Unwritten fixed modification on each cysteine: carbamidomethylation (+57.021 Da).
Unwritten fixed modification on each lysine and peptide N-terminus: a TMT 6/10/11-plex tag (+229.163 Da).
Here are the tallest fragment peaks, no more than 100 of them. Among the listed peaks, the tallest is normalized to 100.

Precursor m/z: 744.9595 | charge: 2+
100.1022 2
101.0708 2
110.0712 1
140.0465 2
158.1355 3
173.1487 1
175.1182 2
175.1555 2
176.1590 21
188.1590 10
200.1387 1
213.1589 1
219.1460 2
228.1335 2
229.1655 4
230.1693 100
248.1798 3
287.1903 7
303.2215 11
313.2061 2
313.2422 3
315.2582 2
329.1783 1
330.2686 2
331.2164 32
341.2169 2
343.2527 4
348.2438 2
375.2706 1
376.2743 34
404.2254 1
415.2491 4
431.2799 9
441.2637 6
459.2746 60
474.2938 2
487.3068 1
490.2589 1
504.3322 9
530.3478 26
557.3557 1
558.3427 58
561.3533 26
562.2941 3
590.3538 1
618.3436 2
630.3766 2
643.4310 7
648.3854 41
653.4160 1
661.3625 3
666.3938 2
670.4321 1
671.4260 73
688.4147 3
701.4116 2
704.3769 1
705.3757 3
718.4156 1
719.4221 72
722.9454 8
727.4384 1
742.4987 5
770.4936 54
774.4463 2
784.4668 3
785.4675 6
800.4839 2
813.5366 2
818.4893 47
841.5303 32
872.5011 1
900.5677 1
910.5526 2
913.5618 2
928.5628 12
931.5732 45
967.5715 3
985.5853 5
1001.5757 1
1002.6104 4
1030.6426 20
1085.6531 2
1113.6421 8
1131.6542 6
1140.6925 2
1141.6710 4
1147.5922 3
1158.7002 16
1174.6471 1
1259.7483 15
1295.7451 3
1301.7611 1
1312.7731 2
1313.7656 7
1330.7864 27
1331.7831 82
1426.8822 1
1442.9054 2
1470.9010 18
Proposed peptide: TQVLVASGQK
Estimated confidence: 0.99
Modified residues: only the fixed ones; Theoretical neutral mass: 1487.9077 Da; Precursor error: -2.2 ppm; Share of listed intensity explained: 73%; Organism: Nematostella vectensis; Neutral mass: 1487.904 Da
Ions assigned: 230.1693 -> tag ion, 671.4260 -> b4, 719.4221 -> y5, 459.2746 -> b2, 558.3427 -> b3, 770.4936 -> b5, 818.4893 -> y6, 931.5732 -> y7, 648.3854 -> y4, 376.2743 -> y1, 331.2164 -> b1, 841.5303 -> b6, 561.3533 -> y3, 530.3478 -> a3, 1030.6426 -> y8, 1158.7002 -> y9, 928.5628 -> b7, 303.2215 -> a1, 504.3322 -> y2, 431.2799 -> a2, 1113.6421 -> b9, 643.4310 -> a4, 441.2637 -> b2-H2O, 742.4987 -> a5, 985.5853 -> b8, 1141.6710 -> y9-NH3, 967.5715 -> b8-H2O, 630.3766 -> y4-H2O, 228.1335 -> internal-QV, 341.2169 -> internal-QVL, 701.4116 -> y5-H2O, 813.5366 -> a6, 800.4839 -> y6-H2O, 101.0708 -> imm Q, 913.5618 -> y7-H2O, 1140.6925 -> y9-H2O, 910.5526 -> b7-H2O, 1085.6531 -> a9, 213.1589 -> internal-VL, 200.1387 -> internal-QV-CO, 900.5677 -> a7, 487.3068 -> y2-NH3, 653.4160 -> b4-H2O

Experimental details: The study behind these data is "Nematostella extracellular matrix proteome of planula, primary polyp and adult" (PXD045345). Species sampled: Nematostella vectensis. Recorded for this sample: material: decellularized mesoglea (extracellular matrix). Proteolysis was carried out with trypsin. Mass spectrometer: Q Exactive.